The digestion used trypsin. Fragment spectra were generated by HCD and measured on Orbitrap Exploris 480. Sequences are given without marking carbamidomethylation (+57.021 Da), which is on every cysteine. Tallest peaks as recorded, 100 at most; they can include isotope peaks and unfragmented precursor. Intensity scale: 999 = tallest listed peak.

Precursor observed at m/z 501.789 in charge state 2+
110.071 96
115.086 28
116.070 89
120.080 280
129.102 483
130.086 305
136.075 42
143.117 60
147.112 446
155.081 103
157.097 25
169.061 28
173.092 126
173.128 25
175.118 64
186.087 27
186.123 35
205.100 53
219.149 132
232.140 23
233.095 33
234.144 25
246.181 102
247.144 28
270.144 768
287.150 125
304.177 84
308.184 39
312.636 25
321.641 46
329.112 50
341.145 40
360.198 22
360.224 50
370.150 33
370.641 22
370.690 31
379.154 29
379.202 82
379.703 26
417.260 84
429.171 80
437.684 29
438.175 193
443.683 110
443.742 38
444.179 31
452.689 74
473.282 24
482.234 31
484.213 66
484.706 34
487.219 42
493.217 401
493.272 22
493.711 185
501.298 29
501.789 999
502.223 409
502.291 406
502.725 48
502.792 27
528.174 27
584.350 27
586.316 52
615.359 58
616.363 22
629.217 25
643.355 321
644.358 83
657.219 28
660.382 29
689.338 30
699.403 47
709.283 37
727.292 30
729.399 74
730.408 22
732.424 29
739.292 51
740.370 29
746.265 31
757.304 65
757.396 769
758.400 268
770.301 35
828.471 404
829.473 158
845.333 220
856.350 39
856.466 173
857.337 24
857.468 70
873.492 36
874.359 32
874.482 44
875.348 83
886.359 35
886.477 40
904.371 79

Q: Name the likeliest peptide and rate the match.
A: FRLPENVK, secure, 99%

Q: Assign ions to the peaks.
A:
120.080: immonium F
129.102: y1-H2O+
130.086: y1-NH3+
147.112: y1+
246.181: y2+
287.150: b2-NH3+
304.177: b2+
341.145: int(PEN)
360.224: y3+
370.690: b6-NH3++
379.202: b6++
379.703: b6++ M+1
417.260: b3+
493.272: prec-NH3++
501.789: prec++
502.291: prec++ M+1
502.792: prec++ M+2
586.316: y5+
615.359: a5+
616.363: a5+ M+1
643.355: b5+
644.358: b5+ M+1
699.403: y6+
729.399: a6+
730.408: a6+ M+1
740.370: b6-NH3+
757.396: b6+
758.400: b6+ M+1
828.471: a7+
829.473: a7+ M+1
856.466: b7+
857.468: b7+ M+1